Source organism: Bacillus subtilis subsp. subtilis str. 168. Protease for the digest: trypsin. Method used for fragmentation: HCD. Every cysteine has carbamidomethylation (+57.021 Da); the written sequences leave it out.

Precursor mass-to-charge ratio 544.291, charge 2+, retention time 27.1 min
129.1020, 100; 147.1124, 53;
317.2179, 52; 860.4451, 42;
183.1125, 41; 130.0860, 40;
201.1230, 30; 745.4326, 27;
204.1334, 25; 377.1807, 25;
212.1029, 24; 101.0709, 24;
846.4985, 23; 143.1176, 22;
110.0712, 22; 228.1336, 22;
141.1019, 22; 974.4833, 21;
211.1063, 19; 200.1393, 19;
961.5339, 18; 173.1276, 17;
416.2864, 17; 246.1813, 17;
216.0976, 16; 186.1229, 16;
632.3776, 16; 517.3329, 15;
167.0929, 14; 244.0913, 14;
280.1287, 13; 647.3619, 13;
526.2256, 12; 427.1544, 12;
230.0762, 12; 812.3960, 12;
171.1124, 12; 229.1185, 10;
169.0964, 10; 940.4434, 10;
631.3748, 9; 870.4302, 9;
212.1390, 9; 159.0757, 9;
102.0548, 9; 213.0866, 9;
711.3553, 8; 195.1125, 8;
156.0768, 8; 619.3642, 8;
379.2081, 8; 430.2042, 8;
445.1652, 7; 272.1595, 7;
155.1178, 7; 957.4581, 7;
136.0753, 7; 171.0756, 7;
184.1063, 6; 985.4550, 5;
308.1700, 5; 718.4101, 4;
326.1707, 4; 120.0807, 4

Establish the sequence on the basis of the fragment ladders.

The neutral mass is 1086.567 Da for the 2+ precursor at m/z 544.291.

y ladder (C-terminus first), start = water + proton (19.018):
y1 147.1124: +128.0946 = K
y2 246.1813: +99.0689 = V
y3 317.2179: +71.0366 = A
y4 416.2864: +99.0685 = V
y5 517.3329: +101.0465 = T
y6 631.3748: +114.0419 = N
y8 860.4451: +229.0703 = perhaps D + N (order unknown)
y9 974.4833: +114.0382 = N
From the end of the y ladder to the whole peptide (MH+): 113.09 = L/I

Together the steps give LN[229.0703]NTVAVK, with each open stretch written as its mass. L = Leu or Ile.

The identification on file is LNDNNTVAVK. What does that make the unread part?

- DN: calculated 229.070, observed 229.0703
Its calculated mass is 1086.567 Da, and the precursor gives 1086.567.

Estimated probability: 99%
Peak identities: 147.11 y1 | 246.18 y2 | 317.22 y3 | 416.29 y4 | 517.33 y5 | 631.37 y6 | 860.45 y8 | 974.48 y9 | 228.13 b2 | 129.10 y1-H2O | 130.09 y1-NH3 | 957.46 y9-NH3 | 211.11 b2-NH3 | 200.14 a2 | 272.16 internal TVA | 445.17 internal DNNT